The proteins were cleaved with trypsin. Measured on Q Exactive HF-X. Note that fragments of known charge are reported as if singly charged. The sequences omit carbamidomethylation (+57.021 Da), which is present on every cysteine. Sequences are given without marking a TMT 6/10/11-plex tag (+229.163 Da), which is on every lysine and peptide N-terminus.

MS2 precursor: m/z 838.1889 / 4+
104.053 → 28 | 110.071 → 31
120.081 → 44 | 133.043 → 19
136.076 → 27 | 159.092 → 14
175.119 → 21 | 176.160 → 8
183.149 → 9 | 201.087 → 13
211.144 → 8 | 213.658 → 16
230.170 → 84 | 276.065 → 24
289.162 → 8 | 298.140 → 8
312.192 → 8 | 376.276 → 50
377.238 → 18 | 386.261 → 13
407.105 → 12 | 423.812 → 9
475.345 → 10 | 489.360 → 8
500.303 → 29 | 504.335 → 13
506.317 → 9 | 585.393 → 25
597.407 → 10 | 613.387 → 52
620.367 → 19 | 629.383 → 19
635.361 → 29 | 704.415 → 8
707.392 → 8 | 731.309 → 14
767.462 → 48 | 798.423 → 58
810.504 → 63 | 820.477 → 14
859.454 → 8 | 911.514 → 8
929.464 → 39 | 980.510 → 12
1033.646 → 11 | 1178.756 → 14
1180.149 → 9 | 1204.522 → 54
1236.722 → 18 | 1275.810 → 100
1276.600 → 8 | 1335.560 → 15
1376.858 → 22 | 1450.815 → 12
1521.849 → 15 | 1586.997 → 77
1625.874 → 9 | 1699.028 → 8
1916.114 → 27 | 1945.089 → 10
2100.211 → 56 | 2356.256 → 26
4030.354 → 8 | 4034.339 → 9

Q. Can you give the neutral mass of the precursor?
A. A neutral mass of 3348.726 Da follows from (m/z − 1.00728) × 4.

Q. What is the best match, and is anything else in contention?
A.
1. YIEYMCDMVAEEPITPHSKPILVR: almost certain, 99%

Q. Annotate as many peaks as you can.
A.
  104.053 immonium M
  110.071 immonium H
  133.043 immonium C(cam)
  136.076 immonium Y
  175.119 y1
  230.170 intact tag
  312.192 int(PIT)
  407.105 int(MCD)
  506.317 b2
  597.407 y5
  635.361 b3
  798.423 b4
  929.464 b5
  1178.756 y8
  1204.522 b7
  1275.810 y9
  1335.560 b8
  1376.858 y10
  1586.997 y12
  1916.114 y15

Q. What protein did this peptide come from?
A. Cyclin-G-associated kinase (GAK, O14976), residues 555 to 578.

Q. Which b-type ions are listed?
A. b2, b3, b4, b5, b7 and b8.